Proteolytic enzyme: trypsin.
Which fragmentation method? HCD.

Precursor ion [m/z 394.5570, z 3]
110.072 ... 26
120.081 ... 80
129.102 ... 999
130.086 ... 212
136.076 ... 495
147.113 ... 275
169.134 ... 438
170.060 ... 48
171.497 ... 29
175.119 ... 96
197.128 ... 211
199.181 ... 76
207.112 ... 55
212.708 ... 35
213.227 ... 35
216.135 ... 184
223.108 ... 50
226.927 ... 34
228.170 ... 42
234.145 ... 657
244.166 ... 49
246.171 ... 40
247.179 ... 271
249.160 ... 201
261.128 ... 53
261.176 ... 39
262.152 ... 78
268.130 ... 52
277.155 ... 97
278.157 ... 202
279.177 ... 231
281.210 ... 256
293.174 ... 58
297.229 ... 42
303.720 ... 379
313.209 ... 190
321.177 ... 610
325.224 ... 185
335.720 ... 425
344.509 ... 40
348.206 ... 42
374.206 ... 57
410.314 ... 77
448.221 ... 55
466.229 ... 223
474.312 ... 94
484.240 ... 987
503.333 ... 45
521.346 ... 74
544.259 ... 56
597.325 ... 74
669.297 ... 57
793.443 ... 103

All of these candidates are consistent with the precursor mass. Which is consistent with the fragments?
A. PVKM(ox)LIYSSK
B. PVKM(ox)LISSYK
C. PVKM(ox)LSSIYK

Answer: A
Matched b and y fragment ions: 8 for A, 6 for B and 5 for C.

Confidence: confident
Labelled peaks: 129.102 y1-H2O, 130.086 y1-NH3, 136.076 immonium Y, 147.113 y1, 169.134 a2, 197.128 b2, 216.135 y2-H2O, 228.170 int. VK, 234.145 y2, 249.160 int. IY-CO, 261.128 int. M(ox)L, 277.155 int. IY, 293.174 b5++, 297.229 a3, 321.177 y3, 325.224 b3, 466.229 y4-H2O, 484.240 y4, 521.346 b5-CH4SO, 597.325 y5, 793.443 y7-CH4SO